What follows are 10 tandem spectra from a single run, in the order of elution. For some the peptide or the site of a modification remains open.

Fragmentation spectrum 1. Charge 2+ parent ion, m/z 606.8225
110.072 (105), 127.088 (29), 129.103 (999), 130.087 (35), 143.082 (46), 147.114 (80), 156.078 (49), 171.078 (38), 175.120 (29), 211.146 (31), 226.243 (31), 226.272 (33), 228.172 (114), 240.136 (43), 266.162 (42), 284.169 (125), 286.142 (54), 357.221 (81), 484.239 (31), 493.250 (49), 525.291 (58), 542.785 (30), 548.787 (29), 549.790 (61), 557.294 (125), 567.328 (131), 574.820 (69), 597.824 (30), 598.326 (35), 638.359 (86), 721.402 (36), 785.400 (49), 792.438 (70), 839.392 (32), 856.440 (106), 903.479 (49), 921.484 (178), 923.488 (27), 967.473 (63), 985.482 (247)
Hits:
1. VKEAM(ox)APK(cm)HK (confidence 0.75)
Peak assignments:
147.114  y1
567.328  y4
638.359  y5
785.400  y6
856.440  y7
985.482  y8
493.250  y8++
557.294  y9++
228.172  b2
129.103  y1-H2O
130.087  y1-NH3
266.162  y2-H2O
721.402  y6-CH4SO
792.438  y7-CH4SO
921.484  y8-CH4SO
967.473  y8-H2O
484.239  y8-H2O++
525.291  y9-CH4SO++
211.146  b2-NH3
597.824  p-H2O++
110.072  H immonium
598.326  p-H2O++ 13C

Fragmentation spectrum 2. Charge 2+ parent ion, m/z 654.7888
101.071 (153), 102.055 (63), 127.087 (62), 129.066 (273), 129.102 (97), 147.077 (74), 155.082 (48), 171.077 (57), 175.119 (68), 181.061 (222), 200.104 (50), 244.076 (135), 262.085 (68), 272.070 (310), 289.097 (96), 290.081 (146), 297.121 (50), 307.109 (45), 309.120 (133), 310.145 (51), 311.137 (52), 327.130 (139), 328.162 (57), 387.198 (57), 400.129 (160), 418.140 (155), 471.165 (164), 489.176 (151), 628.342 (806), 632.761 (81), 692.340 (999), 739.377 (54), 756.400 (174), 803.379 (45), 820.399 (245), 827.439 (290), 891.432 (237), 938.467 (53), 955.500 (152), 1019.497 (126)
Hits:
1. (ac)-SC(cam)QAQPTTM(ox)AR (confidence 0.65)
2. (ac)-SC(cam)QAQP(ox)TTMAR (confidence 0.20)
Peak assignments for the first candidate:
175.119  y1
692.340  y6
820.399  y7
891.432  y8
1019.497  y9
290.081  b2
418.140  b3
489.176  b4
628.342  y6-CH4SO
756.400  y7-CH4SO
803.379  y7-NH3
827.439  y8-CH4SO
955.500  y9-CH4SO
272.070  b2-H2O
400.129  b3-H2O
471.165  b4-H2O
102.055  a1
262.085  a2
200.104  int QA
289.097  int C(cam)Q
328.162  int QAQ
101.071  Q immonium

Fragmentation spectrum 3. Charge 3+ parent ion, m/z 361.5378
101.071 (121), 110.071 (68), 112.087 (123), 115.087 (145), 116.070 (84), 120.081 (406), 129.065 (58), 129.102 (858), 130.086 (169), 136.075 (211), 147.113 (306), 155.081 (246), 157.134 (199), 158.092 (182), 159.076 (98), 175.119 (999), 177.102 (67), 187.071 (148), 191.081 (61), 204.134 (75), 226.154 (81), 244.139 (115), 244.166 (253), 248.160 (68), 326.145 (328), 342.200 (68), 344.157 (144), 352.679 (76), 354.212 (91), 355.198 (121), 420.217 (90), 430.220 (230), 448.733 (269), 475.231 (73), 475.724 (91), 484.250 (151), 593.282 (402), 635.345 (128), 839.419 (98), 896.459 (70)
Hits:
1. LAGGFSRSTGK selected as M+2 (confidence 0.90)
Mods: none
Share of listed intensity explained: 41%
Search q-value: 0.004
Peak assignments:
147.113  y1
204.134  y2
635.345  y6
420.217  y8++
896.459  y9
448.733  y9++
484.250  y10++
129.102  y1-H2O
130.086  y1-NH3
430.220  b9-H2O++
157.134  a2
112.087  R-NH3 immonium
120.081  F immonium

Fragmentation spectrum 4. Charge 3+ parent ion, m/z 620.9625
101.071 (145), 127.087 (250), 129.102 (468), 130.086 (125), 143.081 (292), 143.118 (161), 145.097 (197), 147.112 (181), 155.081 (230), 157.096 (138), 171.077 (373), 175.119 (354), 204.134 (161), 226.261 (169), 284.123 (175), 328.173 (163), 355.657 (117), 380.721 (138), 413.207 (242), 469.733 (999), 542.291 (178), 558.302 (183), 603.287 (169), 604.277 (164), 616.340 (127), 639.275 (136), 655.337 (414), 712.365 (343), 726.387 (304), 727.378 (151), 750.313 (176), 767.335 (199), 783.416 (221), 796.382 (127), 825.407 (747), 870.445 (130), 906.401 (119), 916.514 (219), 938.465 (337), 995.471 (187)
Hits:
1. VGP(ox)P(ox)GPSGNAGP(ox)P(ox)GP(ox)P(ox)GPAGK (confidence 0.35)
2. VGPP(ox)GP(ox)SGNAGP(ox)P(ox)GP(ox)P(ox)GPAGK (confidence 0.30)
Peak assignments for the first candidate:
147.112  y1
204.134  y2
542.291  y6
655.337  y7
328.173  y7++
712.365  y8
825.407  y9
413.207  y9++
938.465  y10
469.733  y10++
995.471  y11
796.382  y18++
157.096  b2
130.086  y1-NH3
906.401  b11-NH3
129.102  a2
127.087  int GP-CO
143.081  int GP(ox)-CO
155.081  int GP
171.077  int GP(ox)
284.123  int GP(ox)P(ox)

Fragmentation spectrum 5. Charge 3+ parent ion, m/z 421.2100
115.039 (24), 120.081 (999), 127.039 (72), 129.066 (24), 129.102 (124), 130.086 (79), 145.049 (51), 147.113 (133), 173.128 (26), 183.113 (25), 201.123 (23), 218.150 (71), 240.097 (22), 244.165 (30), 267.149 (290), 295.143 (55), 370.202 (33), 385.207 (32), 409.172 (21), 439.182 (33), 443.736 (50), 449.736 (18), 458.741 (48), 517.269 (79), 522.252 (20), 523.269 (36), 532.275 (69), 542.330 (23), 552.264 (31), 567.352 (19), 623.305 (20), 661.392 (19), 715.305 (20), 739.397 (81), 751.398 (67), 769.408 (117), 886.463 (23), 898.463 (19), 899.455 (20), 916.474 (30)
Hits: none found

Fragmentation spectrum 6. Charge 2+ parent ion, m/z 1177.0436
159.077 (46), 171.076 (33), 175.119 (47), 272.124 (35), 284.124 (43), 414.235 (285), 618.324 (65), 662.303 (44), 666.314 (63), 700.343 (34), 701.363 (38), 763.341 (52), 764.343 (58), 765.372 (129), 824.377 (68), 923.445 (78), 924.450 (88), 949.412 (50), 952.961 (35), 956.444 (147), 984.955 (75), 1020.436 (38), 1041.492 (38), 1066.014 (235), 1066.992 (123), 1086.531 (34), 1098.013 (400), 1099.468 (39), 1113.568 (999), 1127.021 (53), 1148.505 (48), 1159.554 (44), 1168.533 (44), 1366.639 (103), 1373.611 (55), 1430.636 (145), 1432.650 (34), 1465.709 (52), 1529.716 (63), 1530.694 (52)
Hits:
1. TGP(ox)P(ox)GP(ox)P(ox)GVVGPQGAAGETGPM(ox)GER (confidence 0.50)
2. TGP(ox)P(ox)GP(ox)P(ox)GVVGPQGAAGETGP(ox)MGER (confidence 0.25)
Peak assignments for the first candidate:
175.119  y1
662.303  y6
763.341  y7
949.412  y9
1020.436  y10
1148.505  y12
1373.611  y14
1430.636  y15
1529.716  y16
956.444  y20++
984.955  y21++
1041.492  y22++
1098.013  y23++
159.077  b2
272.124  b3
824.377  b9
923.445  b10
1366.639  y15-CH4SO
1465.709  y16-CH4SO
924.450  y20-CH4SO++
952.961  y21-CH4SO++
1066.014  y23-CH4SO++
1168.533  p-NH3++
284.124  int GP(ox)P(ox)

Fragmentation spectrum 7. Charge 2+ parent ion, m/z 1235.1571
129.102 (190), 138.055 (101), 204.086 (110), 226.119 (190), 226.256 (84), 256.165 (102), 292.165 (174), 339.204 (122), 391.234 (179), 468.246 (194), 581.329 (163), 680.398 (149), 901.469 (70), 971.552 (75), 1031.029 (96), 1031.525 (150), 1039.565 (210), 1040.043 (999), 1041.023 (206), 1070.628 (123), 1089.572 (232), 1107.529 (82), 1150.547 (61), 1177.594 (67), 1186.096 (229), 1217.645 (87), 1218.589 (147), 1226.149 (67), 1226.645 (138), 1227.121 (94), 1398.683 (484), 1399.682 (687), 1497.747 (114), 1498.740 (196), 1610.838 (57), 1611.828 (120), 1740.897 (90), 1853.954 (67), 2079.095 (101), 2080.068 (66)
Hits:
1. YKVPQLEIVPNSAEERLHSMK selected as M+1 (confidence 0.55)
2. YKVPQLEIVPN(deam)SAEERLHSMK (confidence 0.35)
Peak assignments for the first candidate:
1398.683  y12
1497.747  y13
1610.838  y14
292.165  b2
391.234  b3
971.552  b8
1070.628  b9
1853.954  b16
129.102  y1-H2O
1031.029  y18-NH3++
1226.149  p-NH3++
339.204  int PQL
468.246  int PQLE
581.329  int PQLEI
680.398  int PQLEIV
1031.525  y18-NH3++ 13C
1226.645  p-NH3++ 13C
1399.682  y12 13C
1498.740  y13 13C
1611.828  y14 13C

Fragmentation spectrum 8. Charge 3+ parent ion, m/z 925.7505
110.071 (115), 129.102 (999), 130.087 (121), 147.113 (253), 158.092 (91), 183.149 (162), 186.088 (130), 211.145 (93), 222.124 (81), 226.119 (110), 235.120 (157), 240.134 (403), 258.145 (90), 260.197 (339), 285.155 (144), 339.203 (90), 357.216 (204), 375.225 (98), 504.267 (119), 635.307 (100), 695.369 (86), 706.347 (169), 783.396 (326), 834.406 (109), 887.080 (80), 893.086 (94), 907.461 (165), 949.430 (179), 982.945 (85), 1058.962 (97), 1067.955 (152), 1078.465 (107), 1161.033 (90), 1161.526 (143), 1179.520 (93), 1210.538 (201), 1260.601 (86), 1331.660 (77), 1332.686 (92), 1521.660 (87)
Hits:
1. EKVNELSKDIGS(ph)ESTEDQAMEDIK (confidence 0.40)
2. EKVNELS(ph)KDIGSESTEDQAMEDIK (confidence 0.25)
3. EKVNELSKDIGSES(ph)TEDQAMEDIK (confidence 0.25)
Peak assignments for the first candidate:
147.113  y1
260.197  y2
375.225  y3
504.267  y4
635.307  y5
706.347  y6
834.406  y7
949.430  y8
1078.465  y9
1179.520  y10
258.145  b2
357.216  b3
129.102  y1-H2O
130.087  y1-NH3
982.945  y18-H3PO4++
1161.033  y21-H3PO4++
240.134  b2-H2O
339.203  b3-H2O
695.369  b6-H2O
783.396  b7-NH3
893.086  p-H3PO4+++
1161.526  y21-H3PO4++ 13C

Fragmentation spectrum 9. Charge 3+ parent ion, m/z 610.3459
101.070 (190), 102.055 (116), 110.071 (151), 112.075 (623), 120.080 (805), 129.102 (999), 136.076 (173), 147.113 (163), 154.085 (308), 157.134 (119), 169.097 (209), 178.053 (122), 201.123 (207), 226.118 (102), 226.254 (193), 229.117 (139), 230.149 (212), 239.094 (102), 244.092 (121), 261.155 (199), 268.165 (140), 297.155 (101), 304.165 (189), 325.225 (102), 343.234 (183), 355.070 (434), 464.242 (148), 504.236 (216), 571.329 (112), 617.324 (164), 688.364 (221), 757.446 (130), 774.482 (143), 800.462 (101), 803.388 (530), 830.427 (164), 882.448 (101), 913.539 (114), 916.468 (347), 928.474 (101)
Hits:
1. TKIPAVFK(fo)IDALNENK (confidence 0.90)
Mods: formylation on K8
Share of listed intensity explained: 53%
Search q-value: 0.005
Peak assignments:
147.113  y1
261.155  y2
504.236  y4
617.324  y5
688.364  y6
803.388  y7
916.468  y8
230.149  b2
343.234  b3
757.446  b7
913.539  b8
571.329  b10++
129.102  y1-H2O
325.225  b3-H2O
268.165  int PAV
102.055  E immonium
120.080  F immonium

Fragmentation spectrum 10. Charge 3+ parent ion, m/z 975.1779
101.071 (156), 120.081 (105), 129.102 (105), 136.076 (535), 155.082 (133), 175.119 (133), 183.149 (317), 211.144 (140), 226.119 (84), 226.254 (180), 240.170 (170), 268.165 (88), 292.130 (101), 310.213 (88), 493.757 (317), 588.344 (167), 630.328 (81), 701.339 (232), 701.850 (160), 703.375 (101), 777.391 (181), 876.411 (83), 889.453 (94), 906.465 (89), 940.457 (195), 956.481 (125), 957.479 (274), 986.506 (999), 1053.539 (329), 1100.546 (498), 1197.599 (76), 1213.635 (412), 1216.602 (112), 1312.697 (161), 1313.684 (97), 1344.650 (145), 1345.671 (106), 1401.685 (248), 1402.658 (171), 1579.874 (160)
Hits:
1. FPQYLQYLYQGPIVLNPWDQVK(cm)R (confidence 0.70)
Peak assignments:
175.119  y1
588.344  y4
703.375  y5
889.453  y6
986.506  y7
493.757  y7++
1100.546  y8
1213.635  y9
1312.697  y10
1579.874  y13
777.391  b6
940.457  b7
1053.539  b8
1216.602  b9
1344.650  b10
1401.685  b11
155.082  int GP
183.149  int PI-CO
211.144  int PI
226.119  int PQ
268.165  int GPI
292.130  int QY
310.213  int PIV
630.328  int PQYLQ
101.071  Q immonium
120.081  F immonium
136.076  Y immonium

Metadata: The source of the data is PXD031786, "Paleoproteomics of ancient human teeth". Taxon: Homo sapiens. Metaproteomes of ancient human teeth from historic sites were characterised by shotgun proteomics to identify human and microbial proteins and their origins. Several teeth were each analysed as multiple sub-samples, using an iterative database search strategy. Recorded for this sample: material: ancient tooth. Protein cleavage by trypsin. Run on Orbitrap Exploris 480.